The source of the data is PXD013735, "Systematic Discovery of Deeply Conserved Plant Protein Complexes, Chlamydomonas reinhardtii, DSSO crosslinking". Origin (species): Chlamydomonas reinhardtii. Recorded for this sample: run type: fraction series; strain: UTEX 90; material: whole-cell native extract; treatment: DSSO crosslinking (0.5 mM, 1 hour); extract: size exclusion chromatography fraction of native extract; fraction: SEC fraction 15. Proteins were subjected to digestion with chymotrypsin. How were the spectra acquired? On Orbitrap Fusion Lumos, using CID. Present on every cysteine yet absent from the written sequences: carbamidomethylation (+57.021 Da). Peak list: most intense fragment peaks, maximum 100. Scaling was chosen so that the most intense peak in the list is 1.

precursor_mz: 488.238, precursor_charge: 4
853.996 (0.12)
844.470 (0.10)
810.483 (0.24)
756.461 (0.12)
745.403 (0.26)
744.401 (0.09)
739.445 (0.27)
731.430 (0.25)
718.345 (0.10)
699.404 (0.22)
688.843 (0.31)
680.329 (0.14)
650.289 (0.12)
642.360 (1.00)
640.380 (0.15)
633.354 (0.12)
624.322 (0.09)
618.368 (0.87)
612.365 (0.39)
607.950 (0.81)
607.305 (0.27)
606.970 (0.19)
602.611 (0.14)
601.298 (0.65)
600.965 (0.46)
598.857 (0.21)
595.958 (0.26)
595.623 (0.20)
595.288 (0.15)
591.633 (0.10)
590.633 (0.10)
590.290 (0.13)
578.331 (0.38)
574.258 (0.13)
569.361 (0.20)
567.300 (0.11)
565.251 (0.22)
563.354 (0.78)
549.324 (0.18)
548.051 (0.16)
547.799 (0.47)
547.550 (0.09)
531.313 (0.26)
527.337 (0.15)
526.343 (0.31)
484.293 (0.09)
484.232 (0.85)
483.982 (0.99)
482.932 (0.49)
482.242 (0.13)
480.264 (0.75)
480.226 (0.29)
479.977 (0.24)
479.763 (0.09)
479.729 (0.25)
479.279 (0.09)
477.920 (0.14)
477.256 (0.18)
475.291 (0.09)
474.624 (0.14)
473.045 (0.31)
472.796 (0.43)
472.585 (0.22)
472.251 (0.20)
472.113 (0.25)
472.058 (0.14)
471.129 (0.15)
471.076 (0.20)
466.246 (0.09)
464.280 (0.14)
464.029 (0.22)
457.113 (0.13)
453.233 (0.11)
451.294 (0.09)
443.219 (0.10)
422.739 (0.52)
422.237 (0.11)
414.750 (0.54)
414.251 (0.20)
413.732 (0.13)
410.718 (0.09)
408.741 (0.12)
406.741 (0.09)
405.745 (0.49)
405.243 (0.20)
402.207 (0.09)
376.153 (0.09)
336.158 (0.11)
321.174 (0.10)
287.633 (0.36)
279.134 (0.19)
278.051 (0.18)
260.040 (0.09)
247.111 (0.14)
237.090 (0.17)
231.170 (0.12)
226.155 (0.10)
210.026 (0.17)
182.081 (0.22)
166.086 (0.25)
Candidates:
1. KKERYDEIANEMRHM [favoured, 75%]
2. none of these [outside chance, 25%]
Neutral mass: 1948.923 Da
Fragment annotation: 483.982 [precursor-NH3 4+], 484.232 [precursor-NH3 4+ isotope], 607.950 [y(14) 3+], 601.298 [b(14) 3+ isotope], 600.965 [b(14) 3+], 287.633 [y(4) 2+], 688.843 [b(11) 2+], 565.251 [y(13) 3+], 680.329 [b(11)-NH3 2+], 574.258 [y(4)], 567.300 [b(9) 2+], 443.219 [y(3)], 410.718 [b(6) 2+], 624.322 [b(10) 2+], 402.207 [b(6)-NH3 2+]